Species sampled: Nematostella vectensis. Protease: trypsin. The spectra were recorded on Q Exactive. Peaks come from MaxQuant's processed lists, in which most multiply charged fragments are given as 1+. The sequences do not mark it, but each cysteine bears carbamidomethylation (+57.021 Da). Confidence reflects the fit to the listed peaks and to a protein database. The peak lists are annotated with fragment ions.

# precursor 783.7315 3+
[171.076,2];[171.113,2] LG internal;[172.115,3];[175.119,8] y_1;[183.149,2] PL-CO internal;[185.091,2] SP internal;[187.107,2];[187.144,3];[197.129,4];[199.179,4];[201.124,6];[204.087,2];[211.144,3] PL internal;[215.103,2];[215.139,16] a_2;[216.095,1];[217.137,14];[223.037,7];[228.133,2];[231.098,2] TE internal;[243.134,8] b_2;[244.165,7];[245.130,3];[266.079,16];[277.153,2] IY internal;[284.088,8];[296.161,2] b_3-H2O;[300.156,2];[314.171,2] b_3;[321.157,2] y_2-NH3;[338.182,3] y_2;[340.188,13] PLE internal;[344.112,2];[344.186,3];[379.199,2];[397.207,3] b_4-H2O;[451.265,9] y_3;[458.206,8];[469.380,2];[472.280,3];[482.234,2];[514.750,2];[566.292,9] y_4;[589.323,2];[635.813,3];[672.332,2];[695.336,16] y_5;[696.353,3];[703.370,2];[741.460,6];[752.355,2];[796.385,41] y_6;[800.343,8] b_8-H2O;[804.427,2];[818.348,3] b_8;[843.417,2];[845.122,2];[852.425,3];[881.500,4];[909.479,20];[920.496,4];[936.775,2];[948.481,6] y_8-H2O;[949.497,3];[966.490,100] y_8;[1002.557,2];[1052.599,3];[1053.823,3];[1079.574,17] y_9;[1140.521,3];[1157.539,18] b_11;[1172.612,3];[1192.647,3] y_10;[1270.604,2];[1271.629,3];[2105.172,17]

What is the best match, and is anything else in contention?
EIATSNDSPLELLGLTEDIYR
Match confidence: 99%

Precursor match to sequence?
m/z (calc) = 783.7322; error = -0.9 ppm.

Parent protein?
3-hydroxyisobutyrate dehydrogenase (NEMVEDRAFT_v1g238019, A7RG59), residues 265 to 285.

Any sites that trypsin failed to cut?
No missed cleavages.